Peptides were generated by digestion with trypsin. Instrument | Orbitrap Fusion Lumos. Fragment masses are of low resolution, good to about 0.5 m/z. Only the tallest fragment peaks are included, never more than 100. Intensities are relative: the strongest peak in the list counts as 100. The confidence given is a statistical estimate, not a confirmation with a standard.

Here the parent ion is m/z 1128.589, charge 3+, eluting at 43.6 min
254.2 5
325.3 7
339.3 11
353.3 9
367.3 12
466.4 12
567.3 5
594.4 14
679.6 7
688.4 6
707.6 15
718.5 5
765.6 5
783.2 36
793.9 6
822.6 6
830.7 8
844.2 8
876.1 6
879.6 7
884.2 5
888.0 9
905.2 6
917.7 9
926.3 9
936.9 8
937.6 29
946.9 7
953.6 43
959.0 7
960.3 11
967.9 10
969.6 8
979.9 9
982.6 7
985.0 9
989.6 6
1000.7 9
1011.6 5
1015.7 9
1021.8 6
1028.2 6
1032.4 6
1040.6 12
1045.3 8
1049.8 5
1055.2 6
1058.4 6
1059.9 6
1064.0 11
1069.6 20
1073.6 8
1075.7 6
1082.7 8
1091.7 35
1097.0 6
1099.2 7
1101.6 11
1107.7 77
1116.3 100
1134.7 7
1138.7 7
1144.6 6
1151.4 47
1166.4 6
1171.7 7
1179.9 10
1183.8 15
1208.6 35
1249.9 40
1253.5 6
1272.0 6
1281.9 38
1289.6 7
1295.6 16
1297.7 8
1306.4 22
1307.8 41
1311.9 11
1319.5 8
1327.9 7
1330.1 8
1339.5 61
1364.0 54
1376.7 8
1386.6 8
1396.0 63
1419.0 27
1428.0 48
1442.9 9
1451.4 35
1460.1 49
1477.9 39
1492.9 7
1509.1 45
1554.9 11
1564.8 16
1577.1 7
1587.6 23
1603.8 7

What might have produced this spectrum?
LPGVVQLDM(+15.99)LAPLDLLDERGLGDATREQYGL (confidence 99%)

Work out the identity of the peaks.
| m/z | ion |
|---|---|
| 339.3 | a4 |
| 367.3 | b4 |
| 466.4 | b5 |
| 594.4 | b6 |
| 707.6 | b7 |
| 718.5 | y13++ |
| 765.6 | y6 |
| 783.2 | y14++ |
| 822.6 | b8 |
| 844.2 | b16-H2O++ |
| 926.3 | b26+++ |
| 937.6 | y8 |
| 953.6 | y17++ |
| 969.6 | b9 |
| 1082.7 | b10 |
| 1116.3 | y20++ |
| 1151.4 | y21++ |
| 1208.6 | y22++ |
| 1281.9 | y23++ |
| 1339.5 | y24++ |
| 1364.0 | b13 |
| 1396.0 | y25++ |
| 1460.1 | y26++ |
| 1509.1 | y27++ |
| 1564.8 | y14 |
| 1587.6 | y29++ |